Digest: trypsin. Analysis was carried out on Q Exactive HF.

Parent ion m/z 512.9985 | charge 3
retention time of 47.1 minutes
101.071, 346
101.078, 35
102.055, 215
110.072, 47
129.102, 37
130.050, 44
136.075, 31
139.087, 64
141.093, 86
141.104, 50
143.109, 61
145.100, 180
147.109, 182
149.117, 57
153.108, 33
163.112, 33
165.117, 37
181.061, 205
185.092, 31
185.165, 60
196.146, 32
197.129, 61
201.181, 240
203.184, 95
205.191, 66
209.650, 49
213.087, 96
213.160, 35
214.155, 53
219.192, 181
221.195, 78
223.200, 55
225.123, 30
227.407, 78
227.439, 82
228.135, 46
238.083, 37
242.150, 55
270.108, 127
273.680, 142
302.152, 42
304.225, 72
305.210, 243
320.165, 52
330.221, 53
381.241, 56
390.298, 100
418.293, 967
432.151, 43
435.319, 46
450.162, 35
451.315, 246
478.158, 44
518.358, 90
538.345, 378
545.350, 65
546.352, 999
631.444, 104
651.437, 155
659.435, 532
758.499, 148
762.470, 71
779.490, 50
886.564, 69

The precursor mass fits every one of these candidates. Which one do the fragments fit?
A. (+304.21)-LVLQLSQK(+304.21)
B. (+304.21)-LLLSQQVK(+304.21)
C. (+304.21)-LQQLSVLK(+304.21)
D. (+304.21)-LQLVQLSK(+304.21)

Select D ((+304.21)-LQLVQLSK(+304.21)). Looking at matched b and y ions, we get 4 for A, 2 for B, 3 for C and 9 for D.

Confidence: 99%
Assignments:
b2 546.352
b1 418.293
b3 659.435
y2 538.345
imm. Q 101.071
y1 451.315
intact tag 305.210
y3 651.437
b4 758.499
a3 631.444
a1 390.298
a2 518.358
y4-NH3 762.470
b5 886.564
int(LV-CO) 185.165
y4-H2O++ 381.241
int(QL) 242.150
int(QL-CO) 214.155
y4 779.490
int(VQ) 228.135
int(LV) 213.160